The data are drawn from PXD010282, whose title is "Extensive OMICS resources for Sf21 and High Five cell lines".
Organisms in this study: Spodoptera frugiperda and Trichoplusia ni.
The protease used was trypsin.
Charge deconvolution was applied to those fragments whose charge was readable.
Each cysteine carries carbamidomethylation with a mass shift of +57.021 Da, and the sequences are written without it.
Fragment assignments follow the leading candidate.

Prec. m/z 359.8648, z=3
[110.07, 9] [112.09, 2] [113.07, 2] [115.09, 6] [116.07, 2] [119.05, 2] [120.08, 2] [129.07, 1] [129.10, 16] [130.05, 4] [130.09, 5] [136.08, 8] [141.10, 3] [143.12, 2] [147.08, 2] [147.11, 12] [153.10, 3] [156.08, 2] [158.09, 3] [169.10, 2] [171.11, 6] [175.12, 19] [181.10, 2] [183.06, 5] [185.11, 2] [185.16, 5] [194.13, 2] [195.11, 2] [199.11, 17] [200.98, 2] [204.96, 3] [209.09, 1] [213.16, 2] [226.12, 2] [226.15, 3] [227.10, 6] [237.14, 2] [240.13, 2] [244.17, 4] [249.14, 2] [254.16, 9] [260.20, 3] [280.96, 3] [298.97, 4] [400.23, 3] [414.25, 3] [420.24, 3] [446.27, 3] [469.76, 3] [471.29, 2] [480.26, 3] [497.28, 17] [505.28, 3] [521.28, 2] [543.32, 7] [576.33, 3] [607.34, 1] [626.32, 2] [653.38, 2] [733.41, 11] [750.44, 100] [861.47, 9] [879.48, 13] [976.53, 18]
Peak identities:
175.12 y1
400.23 y3
497.28 y4
249.14 y4^2
653.38 y5
750.44 y6
879.48 y7
976.53 y8
199.11 b2
158.09 y1-NH3
480.26 y4-NH3
733.41 y6-NH3
861.47 y7-H2O
181.10 b2-H2O
171.11 a2
195.11 PP internal
209.09 PE-H2O internal
226.12 PQ internal
227.10 PE internal
254.16 PR internal
112.09 R-NH3 immonium
Possible identities:
* TPEPRPPQR	high, 99%
PTMs: none
Theoretical neutral mass: 1076.5727 Da
Intensity explained: 62%
Bond coverage: 7 of 8
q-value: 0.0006
Order not fixed by the main ion series: P7-Q8